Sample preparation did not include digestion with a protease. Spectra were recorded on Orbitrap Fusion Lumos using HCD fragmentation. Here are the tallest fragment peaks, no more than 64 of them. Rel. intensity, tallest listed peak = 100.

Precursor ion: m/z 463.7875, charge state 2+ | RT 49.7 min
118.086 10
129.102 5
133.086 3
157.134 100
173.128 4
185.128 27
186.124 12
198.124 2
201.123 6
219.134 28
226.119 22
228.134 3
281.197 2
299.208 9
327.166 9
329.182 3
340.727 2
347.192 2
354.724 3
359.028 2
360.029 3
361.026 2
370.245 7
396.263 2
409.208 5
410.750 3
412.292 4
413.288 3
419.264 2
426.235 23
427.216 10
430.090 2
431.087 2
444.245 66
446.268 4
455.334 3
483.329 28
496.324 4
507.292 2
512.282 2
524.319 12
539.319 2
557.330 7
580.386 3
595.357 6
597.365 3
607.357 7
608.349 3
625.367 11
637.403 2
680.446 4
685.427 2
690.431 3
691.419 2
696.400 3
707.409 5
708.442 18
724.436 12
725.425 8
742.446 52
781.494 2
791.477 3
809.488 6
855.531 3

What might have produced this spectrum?
* ALGKIPQTV, confident, 99%

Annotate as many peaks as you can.
118.086 (y1); 157.134 (a2); 185.128 (b2); 186.124 (internal GK); 198.124 (internal PQ-CO); 201.123 (y2-H2O); 219.134 (y2); 226.119 (internal PQ); 299.208 (internal LGK); 327.166 (internal PQT); 329.182 (y3-H2O); 347.192 (y3); 354.724 (b7^2); 370.245 (b4); 396.263 (internal GKIP); 412.292 (internal LGKI); 419.264 (y8-H2O^2); 426.235 (y4-H2O); 427.216 (y4-NH3); 444.245 (y4); 455.334 (a5); 483.329 (b5); 539.319 (y5-H2O); 557.330 (y5); 580.386 (b6); 680.446 (a7); 685.427 (y6); 690.431 (b7-H2O); 691.419 (b7-NH3); 708.442 (b7); 724.436 (y7-H2O); 725.425 (y7-NH3); 742.446 (y7); 781.494 (a8); 791.477 (b8-H2O); 809.488 (b8); 855.531 (y8)

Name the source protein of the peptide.
UDP-glucuronosyltransferase 1A7 (UGT1A7, Q9HAW7), residues 322 to 330 (other genes whose proteins hold it: 8).

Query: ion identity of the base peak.
m/z 157.134 = a2; the first 2 residues (AL), charge 1+, minus CO.

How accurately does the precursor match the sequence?
The mass error is +0.8 ppm, as the calculated m/z is 463.7871.

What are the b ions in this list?
b2, b4, b5, b6, b7 and b8.